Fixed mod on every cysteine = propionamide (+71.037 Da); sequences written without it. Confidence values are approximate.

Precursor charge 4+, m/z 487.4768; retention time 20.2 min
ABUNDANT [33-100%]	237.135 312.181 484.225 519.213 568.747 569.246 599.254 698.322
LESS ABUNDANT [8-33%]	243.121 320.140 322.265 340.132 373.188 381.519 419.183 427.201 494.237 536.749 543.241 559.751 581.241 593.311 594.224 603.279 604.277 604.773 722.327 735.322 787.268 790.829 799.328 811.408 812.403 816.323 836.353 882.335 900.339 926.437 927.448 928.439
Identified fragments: b2 (237.14), y2 (312.18), y3 (427.20), y4 (484.23), int. HLEN (494.24), b10++ (568.75), b10++ isotope (569.25), y5-H2O (581.24), b5 (593.31), y5 (599.25), y11++ (604.28), y11++ isotope (604.77), y6 (698.32), b6-H2O (722.33), y14-NH3++ (790.83), y14++ (799.33), y7 (811.41), y8 (926.44), y8 isotope (927.45)
Sequences that fit: {"VHLENM[+15.9949]GSHDIVDGN[+0.9840]HR": "98%"}
Molecular formula: C79H123N27O29S | Monoisotopic mass: 1945.8701 Da | Precursor mass error: +4.1 ppm | Share of listed intensity explained: 68% | Bond coverage: 11 of 16 | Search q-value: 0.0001 | Measured neutral mass: 1945.878 Da

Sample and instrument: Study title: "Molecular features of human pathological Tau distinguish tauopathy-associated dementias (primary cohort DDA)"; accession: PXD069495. Organism: Homo sapiens. Digestion: trypsin. The measurements were made on timsTOF Pro.